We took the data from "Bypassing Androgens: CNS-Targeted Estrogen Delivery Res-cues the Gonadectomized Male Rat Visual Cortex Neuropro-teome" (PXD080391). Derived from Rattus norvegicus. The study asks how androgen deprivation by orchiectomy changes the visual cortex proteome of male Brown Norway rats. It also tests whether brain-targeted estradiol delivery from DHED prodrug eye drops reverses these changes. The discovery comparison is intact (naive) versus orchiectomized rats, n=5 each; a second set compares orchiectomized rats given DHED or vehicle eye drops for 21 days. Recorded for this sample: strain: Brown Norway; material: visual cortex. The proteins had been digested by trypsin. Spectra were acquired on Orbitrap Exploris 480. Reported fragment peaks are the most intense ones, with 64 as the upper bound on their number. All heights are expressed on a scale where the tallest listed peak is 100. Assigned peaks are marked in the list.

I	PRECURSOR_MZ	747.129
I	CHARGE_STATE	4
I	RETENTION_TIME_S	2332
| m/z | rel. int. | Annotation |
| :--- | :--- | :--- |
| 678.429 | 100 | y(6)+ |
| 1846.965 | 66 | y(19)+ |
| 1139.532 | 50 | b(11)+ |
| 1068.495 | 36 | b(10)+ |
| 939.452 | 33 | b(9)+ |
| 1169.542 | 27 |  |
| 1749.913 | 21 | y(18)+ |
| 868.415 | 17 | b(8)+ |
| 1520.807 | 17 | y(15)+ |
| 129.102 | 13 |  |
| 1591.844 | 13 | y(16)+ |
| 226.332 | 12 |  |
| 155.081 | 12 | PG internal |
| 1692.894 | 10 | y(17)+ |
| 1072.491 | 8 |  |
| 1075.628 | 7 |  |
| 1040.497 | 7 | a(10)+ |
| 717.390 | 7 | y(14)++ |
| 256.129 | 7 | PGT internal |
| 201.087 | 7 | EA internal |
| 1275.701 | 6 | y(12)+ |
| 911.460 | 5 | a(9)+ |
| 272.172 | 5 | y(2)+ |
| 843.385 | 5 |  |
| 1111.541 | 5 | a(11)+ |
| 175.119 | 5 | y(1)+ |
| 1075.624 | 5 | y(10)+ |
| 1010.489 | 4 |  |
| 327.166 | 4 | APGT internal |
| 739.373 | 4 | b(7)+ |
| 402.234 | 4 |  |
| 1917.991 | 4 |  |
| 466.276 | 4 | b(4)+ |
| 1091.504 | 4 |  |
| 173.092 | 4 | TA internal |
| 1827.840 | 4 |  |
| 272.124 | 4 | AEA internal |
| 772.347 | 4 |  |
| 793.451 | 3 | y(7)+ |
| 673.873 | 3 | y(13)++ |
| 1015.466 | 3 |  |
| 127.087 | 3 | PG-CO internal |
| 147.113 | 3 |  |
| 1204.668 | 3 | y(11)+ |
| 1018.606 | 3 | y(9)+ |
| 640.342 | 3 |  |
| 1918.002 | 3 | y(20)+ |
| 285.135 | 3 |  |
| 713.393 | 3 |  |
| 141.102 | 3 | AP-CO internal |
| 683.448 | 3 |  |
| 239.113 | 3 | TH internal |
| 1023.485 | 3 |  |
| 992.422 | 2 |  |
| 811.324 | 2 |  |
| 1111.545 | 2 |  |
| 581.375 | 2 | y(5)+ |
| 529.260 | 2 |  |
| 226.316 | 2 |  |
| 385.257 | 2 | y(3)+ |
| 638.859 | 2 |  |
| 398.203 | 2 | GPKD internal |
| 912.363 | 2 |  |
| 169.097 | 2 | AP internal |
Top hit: KVTHGSEEAEAPGTASSAAEGPKDPPVLPR, probability 99%
Modifications: none; Elemental formula: C127H205N37O46; Monoisotopic mass: 2984.4839 Da; Share of listed intensity explained: 79%; Backbone bonds with an ion: 22 of 29; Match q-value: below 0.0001; Precursor neutral mass: 2984.487 Da